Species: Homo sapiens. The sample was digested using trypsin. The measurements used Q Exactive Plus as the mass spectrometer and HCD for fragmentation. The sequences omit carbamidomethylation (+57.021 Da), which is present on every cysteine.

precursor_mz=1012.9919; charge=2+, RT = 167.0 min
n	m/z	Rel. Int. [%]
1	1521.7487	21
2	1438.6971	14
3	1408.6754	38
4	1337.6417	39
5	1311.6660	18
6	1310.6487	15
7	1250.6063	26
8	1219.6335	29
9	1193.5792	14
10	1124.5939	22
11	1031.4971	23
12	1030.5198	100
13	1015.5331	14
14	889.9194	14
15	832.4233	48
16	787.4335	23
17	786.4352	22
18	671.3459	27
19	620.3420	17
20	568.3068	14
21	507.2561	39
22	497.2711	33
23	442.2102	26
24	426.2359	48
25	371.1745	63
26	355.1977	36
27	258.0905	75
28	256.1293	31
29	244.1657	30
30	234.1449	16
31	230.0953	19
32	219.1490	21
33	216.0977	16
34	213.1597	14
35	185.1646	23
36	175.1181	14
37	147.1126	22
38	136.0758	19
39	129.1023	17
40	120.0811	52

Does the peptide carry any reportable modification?
No modification to report.

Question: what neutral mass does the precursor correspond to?
A neutral mass of 2023.969 Da follows from (m/z − 1.00728) × 2.

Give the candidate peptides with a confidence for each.
- VFPCIASGYPTPDISWSK (very high, 99%)

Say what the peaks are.
120.08 F immonium, 129.10 y(1)-H2O, 136.08 Y immonium, 147.11 y(1), 216.10 internal ASG, 219.15 a(2), 230.10 internal PC-CO, 234.14 y(2), 258.09 internal PC, 371.17 internal PCI, 442.21 internal PCIA, 507.26 y(4), 620.34 y(5), 832.42 y(7), 889.92 y(16)++, 1030.52 y(9), 1193.58 b(11), 1250.61 y(11), 1337.64 y(12), 1408.68 y(13), 1521.75 y(14)